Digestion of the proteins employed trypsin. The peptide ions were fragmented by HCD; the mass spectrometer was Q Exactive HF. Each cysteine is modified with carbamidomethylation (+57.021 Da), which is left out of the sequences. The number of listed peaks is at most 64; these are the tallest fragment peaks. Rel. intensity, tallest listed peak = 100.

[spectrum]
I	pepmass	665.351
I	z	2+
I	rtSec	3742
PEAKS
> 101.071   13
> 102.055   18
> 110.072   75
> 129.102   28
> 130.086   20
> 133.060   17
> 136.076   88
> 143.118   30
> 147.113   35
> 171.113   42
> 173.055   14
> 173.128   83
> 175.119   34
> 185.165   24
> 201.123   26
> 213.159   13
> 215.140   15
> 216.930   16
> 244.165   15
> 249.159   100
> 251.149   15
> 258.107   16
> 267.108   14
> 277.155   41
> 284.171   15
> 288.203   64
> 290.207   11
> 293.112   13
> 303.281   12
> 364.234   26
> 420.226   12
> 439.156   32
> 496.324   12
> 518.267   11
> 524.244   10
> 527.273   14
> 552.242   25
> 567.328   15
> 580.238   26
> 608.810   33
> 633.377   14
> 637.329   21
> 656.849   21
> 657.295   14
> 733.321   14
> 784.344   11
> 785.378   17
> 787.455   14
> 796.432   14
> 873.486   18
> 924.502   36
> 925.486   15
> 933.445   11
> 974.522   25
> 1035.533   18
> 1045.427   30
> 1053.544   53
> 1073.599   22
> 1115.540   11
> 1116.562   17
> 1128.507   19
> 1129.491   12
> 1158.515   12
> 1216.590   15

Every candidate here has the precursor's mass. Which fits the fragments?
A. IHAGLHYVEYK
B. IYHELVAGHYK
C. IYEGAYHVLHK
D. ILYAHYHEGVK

Option C.

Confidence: 0.99
Peak labels: 102.055 is Imm-E, 110.072 is Imm-H, 129.102 is y1-H2O, 130.086 is y1-NH3, 136.076 is Imm-Y, 147.113 is y1, 249.159 is a2, 258.107 is internal-EGA, 277.155 is b2, 284.171 is y2, 496.324 is y4, 518.267 is y9-H2O++, 527.273 is y9++, 608.810 is y10++, 633.377 is y5, 796.432 is y6, 924.502 is y8, 933.445 is b8, 1035.533 is y9-H2O, 1053.544 is y9, 1216.590 is y10